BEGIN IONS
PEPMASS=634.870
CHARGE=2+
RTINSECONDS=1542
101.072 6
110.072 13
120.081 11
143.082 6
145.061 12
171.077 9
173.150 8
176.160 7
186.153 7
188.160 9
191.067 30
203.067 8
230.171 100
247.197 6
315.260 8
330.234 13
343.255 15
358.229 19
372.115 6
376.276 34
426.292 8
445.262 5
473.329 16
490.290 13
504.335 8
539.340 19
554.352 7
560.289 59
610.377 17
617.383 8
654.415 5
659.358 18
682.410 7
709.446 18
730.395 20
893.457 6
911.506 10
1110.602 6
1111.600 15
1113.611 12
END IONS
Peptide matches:
  (tmt)-QSDVAYK(tmt), 99%
Molecular formula: C51[13C]8H95N11[15N]2O17
Share of listed intensity explained: 57%
Backbone bonds with an ion: 6 of 6
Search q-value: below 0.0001
Peak annotations:
y1	376.276
y2	539.340
y3	610.377
y4	709.446
y6	911.506
b1	358.229
b2	445.262
b3	560.289
b4	659.358
b5	730.395
b6	893.457
a1	330.234
immonium Q	101.072
whole tag	230.171

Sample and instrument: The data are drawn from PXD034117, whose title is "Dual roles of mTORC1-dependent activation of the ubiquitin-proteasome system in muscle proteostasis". The origin of the sample is Mus musculus. Experimental condition: material: skeletal muscle. The proteins were cleaved with trypsin. Spectra from Q Exactive HF.